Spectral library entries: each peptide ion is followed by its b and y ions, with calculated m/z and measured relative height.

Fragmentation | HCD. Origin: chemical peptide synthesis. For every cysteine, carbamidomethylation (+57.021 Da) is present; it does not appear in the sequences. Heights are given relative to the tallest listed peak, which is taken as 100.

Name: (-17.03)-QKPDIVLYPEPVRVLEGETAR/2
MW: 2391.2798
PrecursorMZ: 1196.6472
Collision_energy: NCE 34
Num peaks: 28
175.119 21 y1+
240.134 5 b2+
246.156 4 y2+
337.187 2 b3+
347.204 16 y3+
452.214 8 b4+
476.246 1 y4+
533.268 27 y5+
565.298 12 b5+
613.846 10 y11++
662.310 2 y6+
664.366 11 b6+
726.894 8 y13++
775.394 3 y7+
777.451 8 b7+
808.426 9 y14++
864.968 6 y15++
874.463 4 y8+
914.502 6 y16++
940.514 6 b8+
971.044 100 y17++
1077.084 8 y19++
1166.609 6 b10+
1226.685 7 y11+
1452.781 5 y13+
1615.844 2 y14+
1728.928 1 y15+
1860.027 4 b16+

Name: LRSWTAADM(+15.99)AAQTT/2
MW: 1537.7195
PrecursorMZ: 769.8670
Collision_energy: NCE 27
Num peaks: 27
120.066 17 y1+
221.113 62 y2+
270.192 12 b2+
349.172 30 y3+
357.224 4 b3+
420.209 4 y4+
451.230 13 b8++
491.246 3 y5+
524.748 69 b9++
543.304 19 b4+
560.266 57 b10++
595.785 33 b11++
638.281 3 y6+
644.352 25 b5+
659.814 21 b12++
710.338 53 b13++
715.389 32 b6+
753.308 3 y7+
786.426 42 b7+
824.345 2 y8+
895.383 2 y9+
901.453 44 b8+
996.430 2 y10+
1048.488 28 b9+
1119.525 47 b10+
1190.562 100 b11+
1318.621 54 b12+

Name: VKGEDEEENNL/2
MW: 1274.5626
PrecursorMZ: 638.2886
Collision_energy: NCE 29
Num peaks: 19
132.102 27 y1+
228.171 40 b2+
246.145 40 y2+
285.192 3 b3+
360.188 18 y3+
394.177 6 b7++
414.235 29 b4+
458.698 12 b8++
489.230 4 y4+
515.720 24 b9++
529.262 39 b5+
572.741 44 b10++
658.304 36 b6+
787.347 68 b7+
916.389 76 b8+
1030.432 100 b9+
1048.406 5 y9+
1144.475 49 b10+
1176.501 6 y10+

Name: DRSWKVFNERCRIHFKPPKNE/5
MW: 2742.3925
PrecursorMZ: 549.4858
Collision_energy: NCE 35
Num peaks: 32
148.060 100 y1+
244.129 3 y4++
258.142 2 b6+++
262.103 46 y2+
272.135 20 b2+
273.127 5 b4++
292.656 26 y5++
337.174 7 b5++
359.167 39 b3+
386.709 35 b6++
390.198 7 y3+
440.227 6 b10+++
460.243 3 b7++
487.251 29 y4+
517.264 61 b8++
527.953 4 y12+++
545.247 85 b4+
555.309 3 y9++
570.967 19 y13+++
583.298 5 b13+++
584.304 60 y5+
608.981 13 y14+++
628.985 18 b14+++
658.004 38 y15+++
673.342 38 b5+
678.008 8 b15+++
691.027 53 y16+++
713.375 6 y11++
720.706 41 b16+++
733.725 9 y17+++
753.057 12 b17+++
791.425 6 y12++

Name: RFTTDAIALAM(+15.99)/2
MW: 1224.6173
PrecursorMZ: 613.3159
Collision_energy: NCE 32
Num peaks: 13
166.053 91 y1+
237.090 84 y2+
346.672 4 b6++
350.174 12 y3+
403.214 10 b7++
421.212 6 y4+
438.732 10 b8++
621.299 24 b5+
692.336 42 b6+
805.420 43 b7+
876.457 100 b8+
989.541 49 b9+
1060.579 32 b10+

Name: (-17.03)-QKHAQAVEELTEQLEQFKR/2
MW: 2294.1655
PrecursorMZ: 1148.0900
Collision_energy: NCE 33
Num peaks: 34
175.119 65 y1+
240.134 4 b2+
303.214 20 y2+
377.193 26 b3+
448.230 100 b4+
450.282 20 y3+
576.289 73 b5+
578.341 46 y4+
647.326 85 b6+
707.383 25 y5+
746.394 67 b7+
820.468 21 y6+
859.423 2 b15++
875.437 29 b8+
924.479 4 y15++
948.526 34 y7+
959.997 7 y16++
1004.480 30 b9+
1028.526 22 y17++
1077.569 27 y8+
1117.564 22 b10+
1178.616 58 y9+
1218.611 8 b11+
1291.700 43 y10+
1347.654 6 b12+
1420.743 43 y11+
1475.713 6 b13+
1549.786 73 y12+
1588.797 5 b14+
1648.854 47 y13+
1717.839 2 b15+
1719.891 48 y14+
1847.950 19 y15+
1918.987 12 y16+

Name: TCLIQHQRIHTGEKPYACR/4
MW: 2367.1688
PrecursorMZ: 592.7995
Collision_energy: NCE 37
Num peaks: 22
175.119 15 y1+
262.086 30 b2+
333.655 12 y5++
375.170 19 b3+
406.187 22 y3+
541.258 11 y9++
569.250 29 y4+
584.962 8 y14+++
616.312 7 b5+
665.343 26 y16+++
666.303 100 y5+
703.037 23 y17+++
744.380 8 y12++
756.381 8 y18+++
787.896 6 b13++
794.398 18 y6+
808.410 19 y13++
876.939 21 y14++
923.440 9 y7+
940.968 16 y15++
980.462 10 y8+
1081.510 12 y9+

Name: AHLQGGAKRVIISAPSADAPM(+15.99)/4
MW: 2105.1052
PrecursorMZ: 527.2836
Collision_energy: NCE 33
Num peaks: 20
166.053 19 y1+
209.103 25 b2+
263.106 100 y2+
322.187 12 b3+
334.143 4 y3+
444.602 1 b13+++
450.246 4 b4+
468.281 4 b14+++
500.632 3 b15+++
509.799 2 b10++
529.642 2 b16+++
566.341 4 b11++
591.664 4 b18+++
622.883 4 b12++
666.399 7 b13++
701.917 24 b14++
704.292 2 y7+
793.960 4 b16++
829.478 1 b17++
886.992 10 b18++

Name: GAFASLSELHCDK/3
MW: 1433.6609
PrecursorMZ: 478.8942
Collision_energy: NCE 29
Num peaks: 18
129.066 27 b2+
147.113 22 y1+
262.140 14 y2+
276.134 23 b3+
336.660 3 y5++
347.171 2 b4+
422.170 28 y3+
444.698 37 y7++
501.240 28 y8++
544.756 100 y9++
559.229 35 y4+
580.274 78 y10++
653.808 28 y11++
672.313 24 y5+
801.356 18 y6+
888.388 81 y7+
1001.472 13 y8+
1088.504 14 y9+

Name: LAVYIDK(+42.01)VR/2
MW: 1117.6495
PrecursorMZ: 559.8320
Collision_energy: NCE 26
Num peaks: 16
175.119 5 y1+
185.128 55 b2+
274.187 4 y2+
284.197 30 b3+
336.706 2 y5++
418.237 8 y6++
444.293 8 y3+
447.260 10 b4+
467.771 19 y7++
503.290 1 y8++
559.320 52 y4+
672.404 70 y5+
835.467 100 y6+
845.477 1 b7+
934.536 40 y7+
1005.573 12 y8+